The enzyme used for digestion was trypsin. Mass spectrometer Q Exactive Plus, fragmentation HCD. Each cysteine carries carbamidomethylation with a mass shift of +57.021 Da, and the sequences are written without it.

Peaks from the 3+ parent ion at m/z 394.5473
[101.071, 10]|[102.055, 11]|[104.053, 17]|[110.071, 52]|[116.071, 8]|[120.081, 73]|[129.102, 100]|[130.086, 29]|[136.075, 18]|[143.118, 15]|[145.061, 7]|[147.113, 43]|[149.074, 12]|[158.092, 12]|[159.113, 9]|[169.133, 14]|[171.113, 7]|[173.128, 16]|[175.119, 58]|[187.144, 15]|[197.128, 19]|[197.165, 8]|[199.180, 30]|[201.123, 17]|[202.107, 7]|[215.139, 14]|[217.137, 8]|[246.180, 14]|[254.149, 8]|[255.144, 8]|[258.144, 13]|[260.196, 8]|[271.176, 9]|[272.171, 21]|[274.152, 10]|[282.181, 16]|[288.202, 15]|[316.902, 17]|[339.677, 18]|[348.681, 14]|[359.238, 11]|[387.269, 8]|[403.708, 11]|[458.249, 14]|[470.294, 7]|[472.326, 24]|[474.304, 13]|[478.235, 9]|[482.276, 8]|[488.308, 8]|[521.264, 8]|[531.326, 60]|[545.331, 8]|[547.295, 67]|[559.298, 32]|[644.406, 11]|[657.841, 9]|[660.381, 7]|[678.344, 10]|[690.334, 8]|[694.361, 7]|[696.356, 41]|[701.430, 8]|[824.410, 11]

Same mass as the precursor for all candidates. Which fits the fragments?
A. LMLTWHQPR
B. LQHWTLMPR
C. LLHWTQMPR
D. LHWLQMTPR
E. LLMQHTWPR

Candidate E. Looking at matched b and y ions, we get 3 for A, 3 for B, 4 for C, 2 for D and 8 for E.

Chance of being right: 99%
Ion assignments: 101.071 immonium Q; 104.053 immonium M; 110.071 immonium H; 158.092 y1-NH3; 175.119 y1; 199.180 a2; 255.144 y2-NH3; 272.171 y2; 339.677 y5-H2O(2+); 348.681 y5(2+); 403.708 y6-H2O(2+); 458.249 y3; 478.235 y7(2+); 559.298 y4; 678.344 y5-H2O; 696.356 y5; 824.410 y6